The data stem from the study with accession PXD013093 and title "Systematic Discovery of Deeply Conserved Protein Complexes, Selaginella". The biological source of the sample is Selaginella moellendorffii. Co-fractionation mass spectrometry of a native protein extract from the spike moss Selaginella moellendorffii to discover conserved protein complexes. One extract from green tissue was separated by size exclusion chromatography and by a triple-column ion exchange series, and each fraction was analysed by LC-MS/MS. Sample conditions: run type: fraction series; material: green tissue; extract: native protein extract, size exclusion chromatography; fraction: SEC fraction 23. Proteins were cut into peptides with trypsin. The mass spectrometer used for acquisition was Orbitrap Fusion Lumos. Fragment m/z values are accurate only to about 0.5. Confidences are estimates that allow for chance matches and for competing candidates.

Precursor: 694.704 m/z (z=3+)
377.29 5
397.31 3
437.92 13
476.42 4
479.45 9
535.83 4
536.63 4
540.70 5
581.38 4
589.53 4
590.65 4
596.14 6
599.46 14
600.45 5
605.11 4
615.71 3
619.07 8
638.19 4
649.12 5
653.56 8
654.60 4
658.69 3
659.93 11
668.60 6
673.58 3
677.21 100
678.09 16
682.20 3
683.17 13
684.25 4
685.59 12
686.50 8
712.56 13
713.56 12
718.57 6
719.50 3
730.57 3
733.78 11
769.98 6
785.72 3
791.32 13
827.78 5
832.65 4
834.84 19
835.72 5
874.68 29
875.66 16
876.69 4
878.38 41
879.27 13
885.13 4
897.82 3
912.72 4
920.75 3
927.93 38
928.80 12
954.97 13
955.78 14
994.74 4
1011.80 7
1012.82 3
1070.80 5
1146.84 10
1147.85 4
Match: EVVSSDLPGKPVPTDAITEK (0.99)
Modifications: none; Formula: C91H152N22O33; Intensity explained: 47%; Bonds covered: 10 of 19; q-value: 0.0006; Residues whose order the peaks leave open: E1-V2, P8-K10, P11-V12, T14-I17, T18-K20
Interpreted peaks: 377.29 = y_3, 437.92 = y_8^2, 535.83 = y_10^2, 653.56 = b_13^2, 677.21 = y_13^2, 733.78 = y_14^2, 791.32 = y_15^2, 834.84 = y_16^2, 874.68 = y_8, 875.66 = y_8 13C, 878.38 = y_17^2, 927.93 = y_18^2